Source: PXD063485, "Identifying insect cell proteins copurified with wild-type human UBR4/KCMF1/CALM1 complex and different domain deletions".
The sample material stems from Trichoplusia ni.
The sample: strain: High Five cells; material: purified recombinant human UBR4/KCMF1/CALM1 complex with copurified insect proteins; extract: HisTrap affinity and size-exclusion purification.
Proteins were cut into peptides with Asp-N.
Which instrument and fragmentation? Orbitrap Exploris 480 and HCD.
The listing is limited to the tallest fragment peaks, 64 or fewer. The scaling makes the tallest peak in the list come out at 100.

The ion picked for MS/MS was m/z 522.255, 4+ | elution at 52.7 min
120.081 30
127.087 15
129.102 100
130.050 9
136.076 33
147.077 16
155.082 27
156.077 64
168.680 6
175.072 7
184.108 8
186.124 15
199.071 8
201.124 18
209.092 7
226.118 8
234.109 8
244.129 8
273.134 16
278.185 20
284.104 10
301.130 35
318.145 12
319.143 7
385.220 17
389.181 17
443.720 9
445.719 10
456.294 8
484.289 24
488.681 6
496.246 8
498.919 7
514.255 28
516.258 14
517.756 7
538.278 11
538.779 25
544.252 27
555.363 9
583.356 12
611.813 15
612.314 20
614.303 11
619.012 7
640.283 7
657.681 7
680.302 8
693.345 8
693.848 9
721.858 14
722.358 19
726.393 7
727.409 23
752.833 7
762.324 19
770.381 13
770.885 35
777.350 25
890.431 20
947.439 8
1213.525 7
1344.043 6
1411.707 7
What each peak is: 147.077 -> y1, 234.109 -> y2, 762.324 -> y6, 445.719 -> y7++, 947.439 -> y8, 680.302 -> y12++, 385.220 -> b3, 484.289 -> b4, 583.356 -> b5, 727.409 -> b7, 130.050 -> y1-NH3, 184.108 -> b3-H2O++, 201.124 -> a2, 456.294 -> a4, 555.363 -> a5, 517.756 -> precursor-H2O++++, 226.118 -> internal-VSG-H2O, 244.129 -> internal-VSG, 136.076 -> imm Y
Plausible peptides:
1) DLRVVSGPGEEGKPYHMSQ - 99%
Elemental formula: C89H140N26O30S
Calculated monoisotopic mass: 2084.9949 Da
Cleavages seen: 9 of 18
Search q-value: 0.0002
Protein: Polypeptide N-acetylgalactosaminyltransferase (LOC113497274, A0A7E5VWR5)
Protein positions: 74-92
Species: Trichoplusia ni
Measured neutral mass: 2084.991 Da